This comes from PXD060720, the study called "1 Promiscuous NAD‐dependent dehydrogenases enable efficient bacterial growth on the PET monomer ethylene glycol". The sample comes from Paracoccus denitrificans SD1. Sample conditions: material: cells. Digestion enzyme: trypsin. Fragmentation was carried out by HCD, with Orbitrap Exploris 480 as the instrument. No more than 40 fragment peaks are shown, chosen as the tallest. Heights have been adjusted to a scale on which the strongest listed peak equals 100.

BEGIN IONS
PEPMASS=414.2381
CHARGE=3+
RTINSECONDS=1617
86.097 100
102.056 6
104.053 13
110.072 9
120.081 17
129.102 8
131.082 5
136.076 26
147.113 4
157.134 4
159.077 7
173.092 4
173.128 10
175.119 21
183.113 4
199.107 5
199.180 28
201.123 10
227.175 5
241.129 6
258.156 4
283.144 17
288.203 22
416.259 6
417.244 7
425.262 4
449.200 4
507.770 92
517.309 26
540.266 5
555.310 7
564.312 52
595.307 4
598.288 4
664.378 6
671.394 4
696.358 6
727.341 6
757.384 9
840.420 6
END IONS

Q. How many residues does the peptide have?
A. 10 amino acid residues.

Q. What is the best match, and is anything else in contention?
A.
1) LLTRPQDEIR (confidence 99%)

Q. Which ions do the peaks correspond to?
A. 175.119 -> y_1, 288.203 -> y_2, 417.244 -> y_3, 757.384 -> y_6, 507.770 -> y_8^2+, 564.312 -> y_9^2+, 227.175 -> b_2, 555.310 -> y_9-18^2+, 199.180 -> a_2, 258.156 -> int. TR, 86.097 -> Imm-L/I, 102.056 -> Imm-E

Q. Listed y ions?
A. y1, y2, y3, y6, y8 and y9.

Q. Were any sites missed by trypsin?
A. No.

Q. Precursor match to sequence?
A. The deviation from the calculated m/z of 414.2385 is -0.9 ppm.